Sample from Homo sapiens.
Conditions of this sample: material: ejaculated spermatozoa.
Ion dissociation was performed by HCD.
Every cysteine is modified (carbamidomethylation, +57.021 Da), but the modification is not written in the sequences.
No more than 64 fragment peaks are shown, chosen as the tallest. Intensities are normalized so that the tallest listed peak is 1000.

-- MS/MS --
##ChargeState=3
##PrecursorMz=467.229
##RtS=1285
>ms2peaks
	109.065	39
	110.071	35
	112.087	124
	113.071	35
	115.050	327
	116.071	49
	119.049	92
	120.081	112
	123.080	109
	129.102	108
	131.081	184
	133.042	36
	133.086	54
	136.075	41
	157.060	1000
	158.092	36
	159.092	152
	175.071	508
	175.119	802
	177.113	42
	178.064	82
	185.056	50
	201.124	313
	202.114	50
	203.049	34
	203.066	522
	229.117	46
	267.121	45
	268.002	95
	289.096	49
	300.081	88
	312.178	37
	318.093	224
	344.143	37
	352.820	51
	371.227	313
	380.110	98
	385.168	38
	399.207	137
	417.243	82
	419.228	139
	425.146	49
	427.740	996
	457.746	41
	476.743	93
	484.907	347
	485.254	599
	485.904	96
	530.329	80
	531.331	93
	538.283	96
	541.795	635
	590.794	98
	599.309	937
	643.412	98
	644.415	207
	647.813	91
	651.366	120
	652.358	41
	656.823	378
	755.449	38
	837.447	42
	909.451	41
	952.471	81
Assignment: SDDIDWLRSHR
Posterior probability: 0.99
Lower-ranked matches: nothing close
Calculated mass: 1398.6640 Da | Cleavages seen: 8 of 10 | Species: Homo sapiens | Residues the ladder does not order: W6-R8
Marked peaks:
* 110.071 = immonium H
* 112.087 = immonium R-NH3
* 158.092 = y1-NH3
* 159.092 = immonium W
* 175.071 = a2
* 175.119 = y1
* 185.056 = b2-H2O
* 201.124 = internal-DI-CO
* 203.066 = b2
* 229.117 = internal-DI
* 300.081 = b3-H2O
* 312.178 = y2
* 318.093 = b3
* 344.143 = internal-DDI
* 399.207 = y3
* 419.228 = y6-NH3(2+)
* 427.740 = y6(2+)
* 476.743 = y7-NH3(2+)
* 485.254 = y7(2+)
* 538.283 = y4-NH3
* 541.795 = y8(2+)
* 590.794 = y9-NH3(2+)
* 599.309 = y9(2+)
* 647.813 = y10-H2O(2+)
* 651.366 = y5-NH3
* 656.823 = y10(2+)
* 837.447 = y6-NH3
* 952.471 = y7-NH3